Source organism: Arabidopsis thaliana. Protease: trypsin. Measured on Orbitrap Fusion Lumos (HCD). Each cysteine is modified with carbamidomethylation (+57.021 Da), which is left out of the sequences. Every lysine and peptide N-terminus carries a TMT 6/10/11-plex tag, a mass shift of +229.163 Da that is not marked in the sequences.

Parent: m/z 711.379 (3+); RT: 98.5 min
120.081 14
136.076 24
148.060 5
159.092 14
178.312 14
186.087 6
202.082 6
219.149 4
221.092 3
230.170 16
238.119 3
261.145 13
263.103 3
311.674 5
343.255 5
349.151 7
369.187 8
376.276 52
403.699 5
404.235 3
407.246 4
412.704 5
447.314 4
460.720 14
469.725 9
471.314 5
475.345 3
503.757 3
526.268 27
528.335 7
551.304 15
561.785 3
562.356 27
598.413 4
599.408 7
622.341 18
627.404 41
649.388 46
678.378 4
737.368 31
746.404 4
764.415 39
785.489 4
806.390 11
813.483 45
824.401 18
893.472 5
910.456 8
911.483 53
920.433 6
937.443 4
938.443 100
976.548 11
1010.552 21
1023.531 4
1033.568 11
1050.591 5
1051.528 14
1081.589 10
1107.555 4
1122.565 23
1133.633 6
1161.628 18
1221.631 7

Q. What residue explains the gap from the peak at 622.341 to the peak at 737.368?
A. The gap comes to 115.027. The residue that fits is aspartate (D), residue mass 115.027.

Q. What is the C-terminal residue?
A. Residue: lysine (K).

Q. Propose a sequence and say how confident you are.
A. SSFADSNLAVFDSWK [high]

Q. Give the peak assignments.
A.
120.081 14 imm(F)
136.076 24 ?
148.060 5 ?
159.092 14 imm(W)
178.312 14 ?
186.087 6 ?
202.082 6 int(SN)
219.149 4 ?
221.092 3 ?
230.170 16 whole tag
238.119 3 ?
261.145 13 ?
263.103 3 int(FD)
311.674 5 ?
343.255 5 ?
349.151 7 ?
369.187 8 ?
376.276 52 y1+
403.699 5 ?
404.235 3 b2+
407.246 4 ?
412.704 5 ?
447.314 4 ?
460.720 14 ?
469.725 9 ?
471.314 5 ?
475.345 3 ?
503.757 3 ?
526.268 27 ?
528.335 7 ?
551.304 15 b3+
561.785 3 ?
562.356 27 y2+
598.413 4 ?
599.408 7 ?
622.341 18 b4+
627.404 41 ?
649.388 46 y3+
678.378 4 ?
737.368 31 b5+
746.404 4 y4-H2O+
764.415 39 y4+
785.489 4 ?
806.390 11 b6-H2O+
813.483 45 ?
824.401 18 b6+
893.472 5 y5-H2O+
910.456 8 ?
911.483 53 y5+
920.433 6 b7-H2O+
937.443 4 ?
938.443 100 b7+
976.548 11 ?
1010.552 21 y6+
1023.531 4 a8+
1033.568 11 ?
1050.591 5 ?
1051.528 14 b8+
1081.589 10 y7+
1107.555 4 ?
1122.565 23 b9+
1133.633 6 ?
1161.628 18 ?
1221.631 7 b10+

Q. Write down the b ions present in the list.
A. b2, b3, b4, b5, b6, b7, b8, b9 and b10.